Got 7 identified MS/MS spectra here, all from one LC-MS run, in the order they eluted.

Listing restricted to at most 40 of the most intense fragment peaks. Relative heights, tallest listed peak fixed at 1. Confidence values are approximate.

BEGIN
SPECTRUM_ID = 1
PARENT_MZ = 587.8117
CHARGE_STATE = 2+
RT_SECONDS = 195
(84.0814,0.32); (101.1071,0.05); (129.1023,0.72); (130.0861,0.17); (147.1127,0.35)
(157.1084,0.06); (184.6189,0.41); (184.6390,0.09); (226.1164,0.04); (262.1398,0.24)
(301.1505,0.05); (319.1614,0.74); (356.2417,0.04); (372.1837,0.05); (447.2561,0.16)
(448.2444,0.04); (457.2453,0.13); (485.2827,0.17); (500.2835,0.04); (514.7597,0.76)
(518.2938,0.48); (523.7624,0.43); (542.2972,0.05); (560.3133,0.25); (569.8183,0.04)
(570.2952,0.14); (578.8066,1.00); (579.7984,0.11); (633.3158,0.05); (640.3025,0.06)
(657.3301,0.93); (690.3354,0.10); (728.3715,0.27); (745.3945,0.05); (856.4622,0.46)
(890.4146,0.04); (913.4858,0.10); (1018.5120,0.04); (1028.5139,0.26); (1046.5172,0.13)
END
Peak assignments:
- 147.11: y1 +K
- 262.14: y2 +D
- 319.16: y3 +G
- 447.26: y4 +K
- 518.29: y5 +A
- 633.32: y6 +D
- 690.34: y7 +G
- 890.41: y9 +AE
- 1018.51: y10 +K
- 356.24: b3 +RKA
- 485.28: b4 +E
- 657.33: b6 +GD
- 728.37: b7 +A
- 856.46: b8 +K
- 913.49: b9 +G
- 457.25: b9(2+)
- 1028.51: b10 +D
- 514.76: b10(2+)
- 129.10: y1-18
- 130.09: y1-17
- 301.15: y3-18
- 500.28: y5-18
- 640.30: b6-17
- 448.24: b9-18(2+)
- 578.81: parent-18(2+)
- 84.08: Imm-K-17
- 101.11: Imm-K
Top hit: RKAEGDAKGDK
Estimated probability: 99%
Could also be: n/a
Chemical formula: C47H83N17O18 | Mass error: -1.1 ppm | Share of listed intensity explained: 81% | Taxon: Homo sapiens

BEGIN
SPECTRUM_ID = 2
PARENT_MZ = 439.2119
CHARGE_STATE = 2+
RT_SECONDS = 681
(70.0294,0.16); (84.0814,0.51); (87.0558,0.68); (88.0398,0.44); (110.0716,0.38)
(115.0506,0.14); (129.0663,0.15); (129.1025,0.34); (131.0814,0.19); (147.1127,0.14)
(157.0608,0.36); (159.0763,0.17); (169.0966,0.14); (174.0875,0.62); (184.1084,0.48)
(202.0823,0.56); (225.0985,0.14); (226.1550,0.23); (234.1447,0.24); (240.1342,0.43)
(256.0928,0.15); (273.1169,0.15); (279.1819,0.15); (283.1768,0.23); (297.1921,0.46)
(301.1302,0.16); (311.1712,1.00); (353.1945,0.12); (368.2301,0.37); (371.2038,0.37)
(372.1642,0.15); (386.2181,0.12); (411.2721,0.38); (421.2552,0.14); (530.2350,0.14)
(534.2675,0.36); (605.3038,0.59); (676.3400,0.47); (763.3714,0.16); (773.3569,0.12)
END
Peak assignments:
- 147.11: y1 +K
- 234.14: y2 +S
- 371.20: y3 +H
- 534.27: y4 +Y
- 605.30: y5 +A
- 676.34: y6 +A
- 763.37: y7 +S
- 202.08: b2 +NS
- 273.12: b3 +A
- 129.10: y1-18
- 353.19: y3-18
- 256.09: b3-17
- 87.06: a1
- 174.09: a2
- 131.08: internal-SA-28
- 159.08: internal-SA
- 225.10: internal-HS
- 301.13: internal-YH
- 372.16: internal-AYH
- 84.08: Imm-K-17
- 110.07: Imm-H
Top hit: NSAAYHSK
Estimated probability: 99%
Could also be: n/a
Chemical formula: C37H56N12O13 | Mass error: +0.3 ppm | Share of listed intensity explained: 54% | Taxon: Homo sapiens

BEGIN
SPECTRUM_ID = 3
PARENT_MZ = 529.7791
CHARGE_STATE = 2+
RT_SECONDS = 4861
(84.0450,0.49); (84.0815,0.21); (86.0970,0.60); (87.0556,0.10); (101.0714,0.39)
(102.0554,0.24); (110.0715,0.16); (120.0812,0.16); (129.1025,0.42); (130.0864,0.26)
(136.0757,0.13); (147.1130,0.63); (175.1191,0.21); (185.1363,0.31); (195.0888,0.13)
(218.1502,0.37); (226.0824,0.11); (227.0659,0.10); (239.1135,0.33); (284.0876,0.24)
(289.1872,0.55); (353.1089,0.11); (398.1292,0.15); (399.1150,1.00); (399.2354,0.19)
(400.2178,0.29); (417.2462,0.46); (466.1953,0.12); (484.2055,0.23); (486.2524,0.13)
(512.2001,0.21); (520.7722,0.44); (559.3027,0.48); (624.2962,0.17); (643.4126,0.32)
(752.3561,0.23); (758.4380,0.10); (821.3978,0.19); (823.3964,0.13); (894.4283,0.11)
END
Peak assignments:
- 147.11: y1 +K
- 218.15: y2 +A
- 289.19: y3 +A
- 417.25: y4 +Q
- 643.41: y6 +LL
- 758.44: y7 +D
- 129.10: y1-18
- 130.09: y1-17
- 399.24: y4-18
- 400.22: y4-17
- 226.08: b2-18
- 227.07: b2-17
- 284.09: b3-17
- 398.13: b4-18
- 399.12: b4-17
- 512.20: b5-17
- 624.30: b6-18
- 752.36: b7-18
- 823.40: b8-18
- 894.43: b9-18
- 101.07: a1
- 520.77: parent-18(2+)
- 84.05: Imm-Q-17
- 84.08: Imm-K-17
- 86.10: Imm-L/I
Top hit: QN(+0.98)GDLLQAAK
Estimated probability: 99%
Could also be: n/a
Chemical formula: C44H75N13O17 | Mass error: +3.1 ppm | Share of listed intensity explained: 73% | Taxon: Homo sapiens

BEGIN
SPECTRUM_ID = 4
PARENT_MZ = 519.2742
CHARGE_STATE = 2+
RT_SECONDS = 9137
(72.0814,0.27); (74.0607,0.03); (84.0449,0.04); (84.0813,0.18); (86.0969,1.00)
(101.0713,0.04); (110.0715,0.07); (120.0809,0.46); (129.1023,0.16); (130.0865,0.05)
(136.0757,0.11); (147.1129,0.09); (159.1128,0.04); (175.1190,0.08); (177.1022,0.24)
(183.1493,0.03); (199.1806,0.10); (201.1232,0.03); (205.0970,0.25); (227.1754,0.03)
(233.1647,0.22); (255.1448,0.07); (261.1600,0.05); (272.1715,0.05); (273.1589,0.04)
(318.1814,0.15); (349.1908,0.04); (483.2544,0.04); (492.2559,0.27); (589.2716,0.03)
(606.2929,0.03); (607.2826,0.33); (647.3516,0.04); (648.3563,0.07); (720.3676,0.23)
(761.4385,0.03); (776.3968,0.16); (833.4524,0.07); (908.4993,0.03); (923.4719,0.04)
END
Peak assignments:
- 175.12: y1 +R
- 272.17: y2 +P
- 492.26: y4 +GY
- 607.28: y5 +D
- 720.37: y6 +I
- 833.45: y7 +L
- 205.10: b2 +GF
- 318.18: b3 +L
- 255.14: y2-17
- 589.27: y5-18
- 177.10: a2
- 199.18: internal-LI-28
- 227.18: internal-LI
- 233.16: internal-FL-28
- 261.16: internal-FL
- 86.10: Imm-L/I
- 120.08: Imm-F
- 136.08: Imm-Y
Top hit: GFLIDGYPR
Estimated probability: 90%
Could also be: n/a
Chemical formula: C49H72N12O13 | Mass error: -0.3 ppm | Share of listed intensity explained: 71%

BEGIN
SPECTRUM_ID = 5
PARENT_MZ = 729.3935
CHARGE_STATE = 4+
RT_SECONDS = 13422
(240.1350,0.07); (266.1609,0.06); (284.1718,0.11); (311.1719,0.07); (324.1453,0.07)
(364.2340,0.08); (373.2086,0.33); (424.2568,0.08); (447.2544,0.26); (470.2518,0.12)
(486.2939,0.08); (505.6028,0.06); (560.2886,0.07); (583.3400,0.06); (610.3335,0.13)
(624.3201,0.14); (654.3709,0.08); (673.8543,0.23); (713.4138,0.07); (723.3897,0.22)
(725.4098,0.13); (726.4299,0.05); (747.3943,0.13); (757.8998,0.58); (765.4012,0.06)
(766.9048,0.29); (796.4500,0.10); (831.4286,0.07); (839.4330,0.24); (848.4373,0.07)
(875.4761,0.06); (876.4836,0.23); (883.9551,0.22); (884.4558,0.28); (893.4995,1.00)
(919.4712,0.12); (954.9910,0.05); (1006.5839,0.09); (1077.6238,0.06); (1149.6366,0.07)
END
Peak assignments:
- 284.17: y2 +HK
- 470.25: y3 +W
- 583.34: y4 +L
- 654.37: y5 +A
- 725.41: y6 +A
- 796.45: y7 +A
- 893.50: y8 +P
- 447.25: y8(2+)
- 1006.58: y9 +L
- 1077.62: y10 +A
- 364.23: b3 +LLH
- 831.43: b7
- 624.32: b11(2+)
- 673.85: b12(2+) +V
- 723.39: b13(2+) +V
- 766.90: b14(2+) +S
- 848.44: b15(2+) +Y
- 883.96: b16(2+) +A
- 919.47: b17(2+) +A
- 954.99: b18(2+) +A
- 266.16: y2-18
- 757.90: b14-18(2+)
- 839.43: b15-18(2+)
- 240.14: internal-PAA
- 311.17: internal-PAAA
- 324.15: internal-HW
- 424.26: internal-PAAAL
- 610.33: internal-PAAALW
- 884.46: b16(2+) 13C
Top hit: LLHWGSHPTAFVVSYAAALPAAALWHK
Estimated probability: 99%
Could also be: n/a
Chemical formula: C141H204N36O32 | Mass error: +0.2 ppm | Share of listed intensity explained: 81% | Taxon: Homo sapiens

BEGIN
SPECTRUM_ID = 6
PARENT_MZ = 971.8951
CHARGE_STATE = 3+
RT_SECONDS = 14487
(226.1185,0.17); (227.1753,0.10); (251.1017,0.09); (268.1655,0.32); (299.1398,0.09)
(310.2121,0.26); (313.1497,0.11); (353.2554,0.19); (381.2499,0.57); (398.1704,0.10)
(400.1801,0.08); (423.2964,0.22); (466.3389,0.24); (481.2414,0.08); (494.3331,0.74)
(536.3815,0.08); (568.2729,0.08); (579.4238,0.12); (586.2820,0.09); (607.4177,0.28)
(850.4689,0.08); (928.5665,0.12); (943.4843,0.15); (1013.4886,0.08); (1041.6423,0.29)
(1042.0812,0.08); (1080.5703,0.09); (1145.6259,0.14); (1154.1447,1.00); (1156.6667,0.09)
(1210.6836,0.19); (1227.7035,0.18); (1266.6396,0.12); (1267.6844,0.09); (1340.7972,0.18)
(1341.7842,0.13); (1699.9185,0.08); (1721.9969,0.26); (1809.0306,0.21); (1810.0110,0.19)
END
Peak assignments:
- 928.57: y8
- 1041.64: y9 +L
- 1156.67: y10 +D
- 1227.70: y11 +A
- 1340.80: y12 +I
- 1722.00: y16
- 1809.03: y17 +S
- 1154.14: y22(2+)
- 1210.68: y23(2+) +I
- 268.17: b3 +APV
- 381.25: b4 +I
- 494.33: b5 +I
- 607.42: b6 +I
- 1145.63: y22-17(2+)
- 353.26: a4
- 466.34: a5
- 579.42: a6
- 226.12: internal-PQ
- 227.18: internal-II
- 310.21: internal-PVI
- 313.15: internal-PQS
- 400.18: internal-PQSS
- 423.30: internal-PVII
- 536.38: internal-PVIII
- 586.28: internal-PQSSVS
Top hit: APVIIIPQSSVSPNAVIADLGLIRVENK
Estimated probability: 90%
Could also be: n/a
Chemical formula: C131H225N35O39 | Mass error: -2.2 ppm | Share of listed intensity explained: 81% | Taxon: Homo sapiens

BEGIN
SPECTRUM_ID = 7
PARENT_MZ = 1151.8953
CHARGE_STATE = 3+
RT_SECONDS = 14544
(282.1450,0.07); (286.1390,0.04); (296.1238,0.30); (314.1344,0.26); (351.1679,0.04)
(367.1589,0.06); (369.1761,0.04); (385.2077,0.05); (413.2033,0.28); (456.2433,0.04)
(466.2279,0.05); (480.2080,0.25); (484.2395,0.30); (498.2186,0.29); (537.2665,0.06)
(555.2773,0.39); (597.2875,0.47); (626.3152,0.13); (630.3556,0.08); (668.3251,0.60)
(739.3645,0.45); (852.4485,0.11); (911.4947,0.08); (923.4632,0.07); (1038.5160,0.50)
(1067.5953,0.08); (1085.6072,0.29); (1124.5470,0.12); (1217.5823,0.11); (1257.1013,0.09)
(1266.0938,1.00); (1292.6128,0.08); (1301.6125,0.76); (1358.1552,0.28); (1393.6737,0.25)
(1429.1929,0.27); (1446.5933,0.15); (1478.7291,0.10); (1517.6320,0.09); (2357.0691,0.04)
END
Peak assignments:
- 630.36: y6
- 1085.61: y10
- 1038.52: y21(2+)
- 1124.55: y23(2+) +GD
- 1217.58: y25(2+) +GE
- 1266.09: y26(2+) +P
- 1301.61: y27(2+) +A
- 1358.16: y28(2+) +I
- 1393.67: y29(2+) +A
- 1429.19: y30(2+) +A
- 1478.73: y31(2+) +V
- 282.15: b3 +(+42.01)-AAP
- 369.18: b4 +S
- 498.22: b5 +E
- 597.29: b6 +V
- 668.33: b7 +A
- 739.36: b8 +A
- 852.45: b9 +I
- 1067.60: y10-18
- 1257.10: y26-18(2+)
- 1292.61: y27-18(2+)
- 351.17: b4-18
- 480.21: b5-18
- 286.14: internal-LDG
- 296.12: internal-PSE-18
- 314.13: internal-PSE
- 385.21: internal-LGVD
- 413.20: internal-PSEV
- 484.24: internal-PSEVA
- 555.28: internal-PSEVAA
Top hit: (+42.01)-AAPSEVAAIAPGEGDGGGGGFGSWLDGRLEALGVDR
Estimated probability: 90%
Could also be: n/a
Chemical formula: C149H229N43O52 | Mass error: +1.3 ppm | Share of listed intensity explained: 91% | Taxon: Homo sapiens

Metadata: This one is from Homo sapiens. The sample: material: high-grade serous ovarian tumour tissue; clinical group: high-grade serous ovarian cancer. Protease: trypsin. Fragment ions were generated by HCD.